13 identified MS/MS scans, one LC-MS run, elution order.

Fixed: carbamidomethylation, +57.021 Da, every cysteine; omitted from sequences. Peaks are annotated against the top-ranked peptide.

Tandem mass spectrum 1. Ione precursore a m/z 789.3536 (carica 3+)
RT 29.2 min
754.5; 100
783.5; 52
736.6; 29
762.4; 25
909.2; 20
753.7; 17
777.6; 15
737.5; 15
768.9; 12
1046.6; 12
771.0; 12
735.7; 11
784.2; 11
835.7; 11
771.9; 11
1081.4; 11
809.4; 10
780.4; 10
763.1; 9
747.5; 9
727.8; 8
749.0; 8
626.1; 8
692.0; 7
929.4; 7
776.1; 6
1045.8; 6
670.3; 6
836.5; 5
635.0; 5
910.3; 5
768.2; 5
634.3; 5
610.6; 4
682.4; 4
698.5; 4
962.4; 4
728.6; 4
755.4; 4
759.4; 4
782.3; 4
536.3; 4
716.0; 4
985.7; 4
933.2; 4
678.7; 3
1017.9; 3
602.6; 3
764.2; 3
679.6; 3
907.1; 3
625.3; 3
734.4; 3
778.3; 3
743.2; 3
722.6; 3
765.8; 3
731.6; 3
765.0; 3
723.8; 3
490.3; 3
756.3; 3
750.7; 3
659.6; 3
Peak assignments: y4 536.3 | y14^2 771.0 | y16^2 +FE 909.2 | b7-17 809.4 | b10-18 1081.4 | y15^2 or b15-18^2 835.7 | prec-18^3 783.5
Putative peptide: QFGGCFESADQKEGM(+15.99)AAFLEK
Match confidence: 0.99
Modified residues: oxidation on M15
Cleavages seen: 3 of 20
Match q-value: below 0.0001

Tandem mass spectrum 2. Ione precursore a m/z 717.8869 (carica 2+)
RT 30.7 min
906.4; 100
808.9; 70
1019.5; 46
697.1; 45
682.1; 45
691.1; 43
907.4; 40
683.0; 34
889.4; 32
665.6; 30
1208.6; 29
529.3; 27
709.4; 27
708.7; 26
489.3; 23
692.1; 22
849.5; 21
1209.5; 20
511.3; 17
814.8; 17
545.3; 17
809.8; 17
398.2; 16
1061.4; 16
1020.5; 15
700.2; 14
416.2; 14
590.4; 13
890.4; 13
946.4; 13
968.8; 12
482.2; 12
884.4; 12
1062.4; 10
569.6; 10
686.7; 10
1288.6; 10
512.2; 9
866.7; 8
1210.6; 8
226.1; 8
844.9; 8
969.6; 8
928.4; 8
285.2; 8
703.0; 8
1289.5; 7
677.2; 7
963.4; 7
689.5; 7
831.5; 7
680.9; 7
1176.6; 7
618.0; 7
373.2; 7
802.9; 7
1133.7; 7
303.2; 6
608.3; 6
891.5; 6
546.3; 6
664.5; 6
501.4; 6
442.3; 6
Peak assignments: y4 489.3 | y5 +T 590.4 | y6 +V 689.5 | y7 +C 849.5 | y8 +G 906.4 | y9 +I 1019.5 | b3 +SNT 303.2 | b4 +L 416.2 | b5 +I 529.3 | b9 946.4 | b12 +TQL 1288.6 | y7-18 831.5 | y8-17 889.4 | y11-18^2 608.3 | b3-18 285.2 | b4-18 398.2 | b5-18 511.3 | b9-18 928.4 | prec-18^2 708.7 | y8-17 iso1 890.4 | y8 iso1 907.4 | y9 iso1 1020.5 | b12 iso1 1289.5
Putative peptide: SNTLIGCVTTQLK
Match confidence: 0.99
Modified residues: only the fixed ones
Cleavages seen: 8 of 12
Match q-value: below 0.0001

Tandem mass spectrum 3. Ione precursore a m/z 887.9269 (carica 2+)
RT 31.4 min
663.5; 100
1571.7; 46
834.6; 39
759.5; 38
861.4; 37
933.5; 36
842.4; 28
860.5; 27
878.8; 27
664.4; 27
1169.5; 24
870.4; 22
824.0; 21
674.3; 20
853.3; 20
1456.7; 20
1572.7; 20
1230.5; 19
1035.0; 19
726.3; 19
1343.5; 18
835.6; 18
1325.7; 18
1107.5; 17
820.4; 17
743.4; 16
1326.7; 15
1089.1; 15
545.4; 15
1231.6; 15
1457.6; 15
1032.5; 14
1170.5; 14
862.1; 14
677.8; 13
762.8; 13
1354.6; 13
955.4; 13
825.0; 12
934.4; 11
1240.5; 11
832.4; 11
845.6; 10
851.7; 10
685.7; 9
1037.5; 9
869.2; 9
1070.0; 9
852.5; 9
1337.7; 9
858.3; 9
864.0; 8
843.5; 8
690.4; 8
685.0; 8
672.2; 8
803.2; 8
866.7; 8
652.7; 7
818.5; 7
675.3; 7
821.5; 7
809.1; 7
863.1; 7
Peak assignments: y5 545.4 | y7 +CD 820.4 | y8 +I 933.5 | y9 +V 1032.5 | y10 +H 1169.5 | y11 +A 1240.5 | y13 +GG 1354.6 | y13^2 677.8 | y14^2 +Y 759.5 | y15^2 +E 824.0 | b8 743.4 | b9 +V 842.4 | b10 +I 955.4 | b12 +CD 1230.5 | b13 +L 1343.5 | b13^2 672.2 | b14 +I 1456.7 | b15 +D 1571.7 | y7-17 803.2 | b13-18^2 663.5 | prec-18^2 878.8 | y7 iso1 821.5 | b9 iso1 843.5 | y8 iso1 934.4 | y10 iso1 1170.5 | b12 iso1 1231.6 | b14 iso1 1457.6 | b15 iso1 1572.7
Putative peptide: GAEYGGAHVICDLIDGK
Match confidence: 0.99
Modified residues: only the fixed ones
Cleavages seen: 12 of 16
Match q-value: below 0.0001

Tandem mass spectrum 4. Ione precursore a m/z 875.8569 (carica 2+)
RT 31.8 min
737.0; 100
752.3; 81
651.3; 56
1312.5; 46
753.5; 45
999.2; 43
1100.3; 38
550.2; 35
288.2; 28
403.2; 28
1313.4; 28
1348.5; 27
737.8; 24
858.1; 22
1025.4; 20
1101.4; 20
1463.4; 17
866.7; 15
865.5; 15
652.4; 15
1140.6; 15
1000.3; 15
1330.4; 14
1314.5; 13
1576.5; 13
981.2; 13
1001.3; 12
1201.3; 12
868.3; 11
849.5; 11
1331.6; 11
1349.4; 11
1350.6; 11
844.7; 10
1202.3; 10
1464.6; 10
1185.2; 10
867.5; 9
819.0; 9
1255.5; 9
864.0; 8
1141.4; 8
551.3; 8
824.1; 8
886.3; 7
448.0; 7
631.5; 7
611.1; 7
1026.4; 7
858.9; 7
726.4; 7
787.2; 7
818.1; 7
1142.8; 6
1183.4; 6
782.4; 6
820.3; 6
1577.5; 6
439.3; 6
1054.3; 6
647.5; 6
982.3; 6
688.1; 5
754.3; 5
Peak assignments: y2 +IR 288.2 | y3 +D 403.2 | y4 +F 550.2 | y5 +T 651.3 | y6 +T 752.3 | y7 +I 865.5 | y8 +C 1025.4 | y9 +D 1140.6 | y10 +D 1255.5 | y11 +G 1312.5 | y12^2 +C 737.0 | b5 611.1 | b7 +DC 886.3 | b8 +I 999.2 | b9 +T 1100.3 | b10 +T 1201.3 | b11 +F 1348.5 | b12 +D 1463.4 | b13 +I 1576.5 | b8-18 981.2 | b10-18 1183.4 | b11-18 1330.4 | prec-18^2 866.7 | y4 iso1 551.3 | y5 iso1 652.4 | y6 iso1 753.5 | b8-18 iso1 982.3 | b8 iso1 1000.3 | y8 iso1 1026.4 | b9 iso1 1101.4 | y9 iso1 1141.4 | b10 iso1 1202.3 | y11 iso1 1313.4 | b11-18 iso1 1331.6 | b11 iso1 1349.4 | b12 iso1 1464.6 | b13 iso1 1577.5
Putative peptide: DYCGDDCITTFDIR
Match confidence: 0.99
Modified residues: only the fixed ones
Cleavages seen: 12 of 13
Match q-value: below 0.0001

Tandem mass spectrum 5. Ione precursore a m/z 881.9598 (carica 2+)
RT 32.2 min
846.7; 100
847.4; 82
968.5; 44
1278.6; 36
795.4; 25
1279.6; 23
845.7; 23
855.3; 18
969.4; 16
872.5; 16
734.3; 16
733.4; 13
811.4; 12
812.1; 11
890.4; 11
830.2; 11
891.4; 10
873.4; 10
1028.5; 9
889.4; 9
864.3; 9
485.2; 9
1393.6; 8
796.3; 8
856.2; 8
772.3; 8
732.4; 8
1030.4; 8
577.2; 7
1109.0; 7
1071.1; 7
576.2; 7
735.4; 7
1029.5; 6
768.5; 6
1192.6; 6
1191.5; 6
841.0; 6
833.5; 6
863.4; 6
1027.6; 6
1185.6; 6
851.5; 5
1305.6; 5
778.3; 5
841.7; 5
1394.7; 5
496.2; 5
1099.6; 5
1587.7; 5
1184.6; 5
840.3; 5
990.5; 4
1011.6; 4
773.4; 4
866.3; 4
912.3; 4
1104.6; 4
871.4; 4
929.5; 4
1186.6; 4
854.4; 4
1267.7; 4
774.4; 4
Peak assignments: y4 496.2 | y6 +YL 772.3 | y7 +V 871.4 | y8 +P 968.5 | y11 +PNV 1278.6 | y12 +D 1393.6 | y15^2 +QGL 846.7 | b5 485.2 | b8 +PNV 795.4 | b12 1267.7 | y7-17 854.4 | b8-17 778.3 | y6 iso1 773.4 | b8 iso1 796.3 | y8 iso1 969.4 | y11 iso1 1279.6 | y12 iso1 1394.7
Putative peptide: AQGLDPNVPVYLGYTR
Match confidence: 0.90
Modified residues: none
Cleavages seen: 7 of 15
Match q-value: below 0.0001

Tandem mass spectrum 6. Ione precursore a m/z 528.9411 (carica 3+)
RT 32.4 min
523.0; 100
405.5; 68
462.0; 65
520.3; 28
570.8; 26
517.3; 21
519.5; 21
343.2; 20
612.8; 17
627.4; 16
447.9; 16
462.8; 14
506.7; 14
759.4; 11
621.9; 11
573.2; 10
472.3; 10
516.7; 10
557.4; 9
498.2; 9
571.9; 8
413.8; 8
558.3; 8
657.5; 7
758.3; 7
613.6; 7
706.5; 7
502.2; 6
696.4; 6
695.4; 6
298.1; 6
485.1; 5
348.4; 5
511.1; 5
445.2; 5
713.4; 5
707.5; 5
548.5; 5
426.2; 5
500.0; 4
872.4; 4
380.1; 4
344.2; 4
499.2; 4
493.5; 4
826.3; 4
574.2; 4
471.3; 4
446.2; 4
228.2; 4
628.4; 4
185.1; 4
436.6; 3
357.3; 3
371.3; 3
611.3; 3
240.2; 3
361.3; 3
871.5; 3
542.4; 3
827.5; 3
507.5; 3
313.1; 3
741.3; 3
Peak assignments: y3 +PAR 343.2 | y4 +E 472.3 | y5 +T 573.2 | y7 +DA 759.4 | y7^2 380.1 | y8 +I 872.4 | b7 713.4 | b10^2 +IDA 506.7 | b11^2 +T 557.4 | b12^2 +E 621.9 | y6-17 627.4 | b12-18^2 612.8 | prec-18^3 523.0 | y5 iso1 574.2 | y6-17 iso1 628.4
Putative peptide: GPVTNMLIDATEPAR
Match confidence: 0.90
Modified residues: none
Cleavages seen: 5 of 14
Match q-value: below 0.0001

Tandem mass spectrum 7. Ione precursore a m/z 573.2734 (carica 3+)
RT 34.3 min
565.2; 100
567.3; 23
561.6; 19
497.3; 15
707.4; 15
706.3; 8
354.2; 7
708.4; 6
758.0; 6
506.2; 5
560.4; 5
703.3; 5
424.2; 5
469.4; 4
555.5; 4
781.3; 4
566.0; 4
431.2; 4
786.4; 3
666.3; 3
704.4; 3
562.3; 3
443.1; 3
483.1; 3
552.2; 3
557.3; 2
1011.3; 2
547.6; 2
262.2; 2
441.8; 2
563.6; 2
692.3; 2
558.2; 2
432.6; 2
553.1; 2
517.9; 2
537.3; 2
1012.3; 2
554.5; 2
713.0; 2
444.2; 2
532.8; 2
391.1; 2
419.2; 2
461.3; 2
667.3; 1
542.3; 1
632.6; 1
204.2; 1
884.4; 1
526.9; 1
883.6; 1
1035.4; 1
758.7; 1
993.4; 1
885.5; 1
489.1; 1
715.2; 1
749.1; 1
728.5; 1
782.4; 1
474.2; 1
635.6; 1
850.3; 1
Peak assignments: y4 431.2 | y5 +E 560.4 | y6 +F 707.4 | y6^2 354.2 | y8^2 +TE 469.4 | b5 666.3 | b6 +D 781.3 | b7^2 +T 441.8 | b8 +E 1011.3 | b8^2 506.2 | b12^2 758.0 | b8-18^2 497.3 | b11-18^2 692.3 | prec-18^3 567.3 | b5 iso1 667.3 | y6 iso1 708.4 | b6 iso1 782.4 | b8 iso1 1012.3
Putative peptide: FQNYLDTEFENLGK
Match confidence: 0.99
Modified residues: none
Cleavages seen: 7 of 13
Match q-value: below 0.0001

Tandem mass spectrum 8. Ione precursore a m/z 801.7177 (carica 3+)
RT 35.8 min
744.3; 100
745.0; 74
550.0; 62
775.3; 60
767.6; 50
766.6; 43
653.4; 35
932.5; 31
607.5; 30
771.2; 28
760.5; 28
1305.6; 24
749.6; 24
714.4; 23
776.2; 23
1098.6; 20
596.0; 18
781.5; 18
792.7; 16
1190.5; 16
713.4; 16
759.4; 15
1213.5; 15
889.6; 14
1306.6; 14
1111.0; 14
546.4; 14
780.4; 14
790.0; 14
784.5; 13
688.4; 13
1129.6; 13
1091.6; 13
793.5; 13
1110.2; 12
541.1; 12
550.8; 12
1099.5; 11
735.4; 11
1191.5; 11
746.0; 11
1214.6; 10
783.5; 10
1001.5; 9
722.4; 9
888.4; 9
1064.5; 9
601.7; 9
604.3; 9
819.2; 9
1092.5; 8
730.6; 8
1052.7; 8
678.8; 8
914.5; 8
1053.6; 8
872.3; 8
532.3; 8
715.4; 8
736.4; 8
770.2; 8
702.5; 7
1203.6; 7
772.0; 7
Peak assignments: y5 604.3 | y6 +Y 767.6 | y7 +F 914.5 | y8 +S 1001.5 | y9 +P 1098.6 | y9^2 550.0 | y10 +D 1213.5 | y10^2 607.5 | y17^2 1052.7 | y18^2 +D 1110.2 | b6 770.2 | b9 +HLA 1091.6 | b9^2 546.4 | b10 +V 1190.5 | b10^2 596.0 | b11 +D 1305.6 | b11^2 653.4 | b14^2 +PSF 819.2 | b18^2 1064.5 | b9 iso1 1092.5 | y9 iso1 1099.5 | b10 iso1 1191.5 | y10 iso1 1214.6 | b11 iso1 1306.6
Putative peptide: AIDYFCHLAVDPSFYSQLEK
Match confidence: 0.99
Modified residues: only the fixed ones
Cleavages seen: 11 of 19
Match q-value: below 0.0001

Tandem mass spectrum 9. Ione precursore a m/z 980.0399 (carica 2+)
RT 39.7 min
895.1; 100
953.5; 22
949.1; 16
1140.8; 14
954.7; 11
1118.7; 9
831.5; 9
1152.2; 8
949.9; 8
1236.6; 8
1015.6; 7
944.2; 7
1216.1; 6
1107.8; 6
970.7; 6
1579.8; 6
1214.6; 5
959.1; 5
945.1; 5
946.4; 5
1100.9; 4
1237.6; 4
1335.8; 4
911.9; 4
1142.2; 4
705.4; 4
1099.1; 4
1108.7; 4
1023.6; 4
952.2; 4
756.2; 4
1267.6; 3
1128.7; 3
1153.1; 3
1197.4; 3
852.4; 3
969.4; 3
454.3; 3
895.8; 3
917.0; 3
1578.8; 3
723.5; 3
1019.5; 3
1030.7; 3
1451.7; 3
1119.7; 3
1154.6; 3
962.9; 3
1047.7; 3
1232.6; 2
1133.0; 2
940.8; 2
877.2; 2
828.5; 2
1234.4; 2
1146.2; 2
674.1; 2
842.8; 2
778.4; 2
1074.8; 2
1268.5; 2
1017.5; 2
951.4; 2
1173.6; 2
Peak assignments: y7 831.5 | y10 +EYI 1236.6 | y11 +V 1335.8 | y14 +GAD 1578.8 | y16^2 +PI 895.1 | b8 723.5 | b9 +E 852.4 | b10 +Y 1015.6 | b11 +I 1128.7 | b8-18 705.4 | y10 iso1 1237.6
Putative peptide: GIPIGADVEYIDEITLIK
Match confidence: 0.90
Modified residues: none
Cleavages seen: 7 of 17
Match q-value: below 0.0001

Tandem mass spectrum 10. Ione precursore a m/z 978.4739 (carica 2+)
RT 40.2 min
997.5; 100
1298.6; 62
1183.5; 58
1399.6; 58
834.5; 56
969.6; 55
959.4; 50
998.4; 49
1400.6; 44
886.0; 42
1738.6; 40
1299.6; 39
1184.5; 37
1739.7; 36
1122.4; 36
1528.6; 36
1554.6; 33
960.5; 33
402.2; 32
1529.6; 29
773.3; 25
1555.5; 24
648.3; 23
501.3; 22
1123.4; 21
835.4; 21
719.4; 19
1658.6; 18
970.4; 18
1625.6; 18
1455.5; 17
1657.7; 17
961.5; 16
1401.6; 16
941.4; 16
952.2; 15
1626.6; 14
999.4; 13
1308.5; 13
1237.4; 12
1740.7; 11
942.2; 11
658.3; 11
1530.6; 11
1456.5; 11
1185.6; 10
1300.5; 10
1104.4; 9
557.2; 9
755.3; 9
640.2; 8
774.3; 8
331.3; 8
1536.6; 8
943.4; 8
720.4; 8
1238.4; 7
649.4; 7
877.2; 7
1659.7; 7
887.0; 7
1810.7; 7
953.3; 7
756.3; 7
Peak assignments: y3 +IAK 331.3 | y4 +A 402.2 | y5 +V 501.3 | y6 +F 648.3 | y7 +A 719.4 | y8 +D 834.5 | y9 +Y 997.5 | y10 +W 1183.5 | y11 +D 1298.6 | y12 +T 1399.6 | y13 +E 1528.6 | y14 +E 1657.7 | y15^2 +L 886.0 | b5 557.2 | b6 +T 658.3 | b7 +D 773.3 | b8 +W 959.4 | b9 +Y 1122.4 | b10 +D 1237.4 | b11 +A 1308.5 | b12 +F 1455.5 | b13 +V 1554.6 | b14 +A 1625.6 | b15 +I 1738.6 | b6-18 640.2 | b7-18 755.3 | b8-18 941.4 | b9-18 1104.4 | b13-18 1536.6 | prec-18^2 969.6 | y6 iso1 649.4 | y7 iso1 720.4 | b7 iso1 774.3 | y8 iso1 835.4 | b8-18 iso1 942.2 | b8 iso1 960.5 | y9 iso1 998.4 | b9 iso1 1123.4 | y10 iso1 1184.5 | b10 iso1 1238.4 | y11 iso1 1299.6 | y12 iso1 1400.6 | b12 iso1 1456.5 | y13 iso1 1529.6 | b13 iso1 1555.5 | b14 iso1 1626.6 | y14 iso1 1658.6 | b15 iso1 1739.7
Putative peptide: GQLEETDWYDAFVAIAK
Match confidence: 0.99
Modified residues: none
Cleavages seen: 14 of 16
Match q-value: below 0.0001

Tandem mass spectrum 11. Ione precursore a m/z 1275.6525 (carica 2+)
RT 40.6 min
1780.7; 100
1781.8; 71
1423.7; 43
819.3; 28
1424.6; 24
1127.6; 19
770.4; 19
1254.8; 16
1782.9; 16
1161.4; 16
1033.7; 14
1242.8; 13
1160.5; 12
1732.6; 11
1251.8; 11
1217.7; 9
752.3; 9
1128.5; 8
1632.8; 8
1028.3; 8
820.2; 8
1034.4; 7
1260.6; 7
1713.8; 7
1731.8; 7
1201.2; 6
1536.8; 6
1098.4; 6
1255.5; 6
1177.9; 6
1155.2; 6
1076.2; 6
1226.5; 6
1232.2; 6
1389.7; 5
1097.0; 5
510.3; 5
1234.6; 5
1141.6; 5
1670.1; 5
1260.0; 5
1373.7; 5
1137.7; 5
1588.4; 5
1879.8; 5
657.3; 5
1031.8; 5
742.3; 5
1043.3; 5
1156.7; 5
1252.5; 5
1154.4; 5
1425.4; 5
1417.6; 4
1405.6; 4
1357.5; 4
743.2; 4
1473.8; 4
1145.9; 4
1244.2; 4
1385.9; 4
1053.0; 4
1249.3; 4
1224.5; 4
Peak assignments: y7 819.3 | y10 +QTI 1161.4 | y11 +V 1260.6 | y12 +Y 1423.7 | y13 +I 1536.8 | y15 +PF 1780.7 | y16 +V 1879.8 | b7 770.4 | b10 +PFI 1127.6 | b12 +YV 1389.7 | b15 +QTI 1731.8 | y11-18 1242.8 | y12-18 1405.6 | b7-18 752.3 | b15-18 1713.8 | a7 742.3 | y9 or y18^2 1033.7 | y7 iso1 820.2 | b10 iso1 1128.5 | y12 iso1 1424.6 | y15 iso1 1781.8
Putative peptide: EILEEGVPFIYVQTIGETVEER
Match confidence: 0.90
Modified residues: none
Cleavages seen: 7 of 21
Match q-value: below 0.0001

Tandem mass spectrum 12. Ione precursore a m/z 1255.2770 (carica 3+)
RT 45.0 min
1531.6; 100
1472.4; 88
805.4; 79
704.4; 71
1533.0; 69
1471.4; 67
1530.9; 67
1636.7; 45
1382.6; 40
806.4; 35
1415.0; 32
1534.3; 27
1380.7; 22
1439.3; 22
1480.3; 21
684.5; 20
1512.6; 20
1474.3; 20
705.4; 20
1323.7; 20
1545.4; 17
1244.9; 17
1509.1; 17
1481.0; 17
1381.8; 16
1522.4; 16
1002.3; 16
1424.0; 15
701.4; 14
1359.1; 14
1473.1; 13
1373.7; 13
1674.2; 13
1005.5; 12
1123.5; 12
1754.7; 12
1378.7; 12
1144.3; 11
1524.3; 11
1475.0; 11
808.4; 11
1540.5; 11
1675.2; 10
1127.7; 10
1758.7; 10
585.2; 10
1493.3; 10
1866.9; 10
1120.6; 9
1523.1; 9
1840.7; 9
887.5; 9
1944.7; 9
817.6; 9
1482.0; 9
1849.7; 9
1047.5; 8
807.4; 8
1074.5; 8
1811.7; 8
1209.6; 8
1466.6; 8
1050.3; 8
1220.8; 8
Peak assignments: y6 704.4 | y7 +T 805.4 | y9 +SI 1005.5 | y10 +D 1120.6 | y16 1840.7 | y27^2 1439.3 | y28^2 +A 1475.0 | y32^2 1674.2 | b7 701.4 | b9 +DA 887.5 | b10 +D 1002.3 | b15 1512.6 | b19 1866.9 | b28^2 1424.0 | b29^2 +I 1480.3 | b30^2 +T 1530.9 | b6-17 585.2 | b14-17 1382.6 | b28-18^2 1415.0 | b29-18^2 1471.4 | y6 iso1 705.4 | y7 iso1 806.4
Putative peptide: GFNVLAVDADPDANLGLALGMSEEMIDSITPISEMK
Match confidence: 0.90
Modified residues: none
Cleavages seen: 13 of 35
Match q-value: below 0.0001

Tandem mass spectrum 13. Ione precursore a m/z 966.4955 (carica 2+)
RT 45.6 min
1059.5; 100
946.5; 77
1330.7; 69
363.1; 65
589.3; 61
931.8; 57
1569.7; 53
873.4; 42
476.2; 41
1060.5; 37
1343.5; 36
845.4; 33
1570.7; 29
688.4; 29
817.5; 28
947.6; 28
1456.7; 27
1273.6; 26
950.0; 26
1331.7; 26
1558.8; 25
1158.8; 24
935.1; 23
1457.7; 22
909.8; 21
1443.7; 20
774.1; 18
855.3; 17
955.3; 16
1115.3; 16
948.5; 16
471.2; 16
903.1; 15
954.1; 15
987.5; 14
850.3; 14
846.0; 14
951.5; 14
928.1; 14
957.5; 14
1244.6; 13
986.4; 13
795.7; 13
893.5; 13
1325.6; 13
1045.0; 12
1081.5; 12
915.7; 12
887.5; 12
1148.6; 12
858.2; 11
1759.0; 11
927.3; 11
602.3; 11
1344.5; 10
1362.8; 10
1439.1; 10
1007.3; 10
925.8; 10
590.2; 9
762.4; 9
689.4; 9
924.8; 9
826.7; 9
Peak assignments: y3 +GMR 363.1 | y4 +L 476.2 | y5 +I 589.3 | y6 +V 688.4 | y7 +E 817.5 | y8 +E 946.5 | y9 +I 1059.5 | y11 +DV 1273.6 | y12 +G 1330.7 | y13 +L 1443.7 | y14 +D 1558.8 | y15^2 +M 845.4 | y16^2 +E 909.8 | b5 602.3 | b8 +GDV 873.4 | b9 +I 986.4 | b11 +EE 1244.6 | b12 +V 1343.5 | b13 +I 1456.7 | b14 +L 1569.7 | b4-18 471.2 | b8-18 855.3 | b12-18 1325.6 | prec-18^2 957.5 | y5 iso1 590.2 | y6 iso1 689.4 | y8 iso1 947.6 | y9 iso1 1060.5 | y12 iso1 1331.7 | b12 iso1 1344.5 | b13 iso1 1457.7 | b14 iso1 1570.7
Putative peptide: LEMDLGDVIEEVILGMR
Match confidence: 0.99
Modified residues: none
Cleavages seen: 13 of 16
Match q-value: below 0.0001

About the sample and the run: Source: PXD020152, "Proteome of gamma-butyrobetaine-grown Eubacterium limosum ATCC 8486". Sample from Eubacterium limosum. Proteins were digested with trypsin. What were the spectra measured on? Orbitrap Fusion. Fragment tolerance: 0.5 m/z.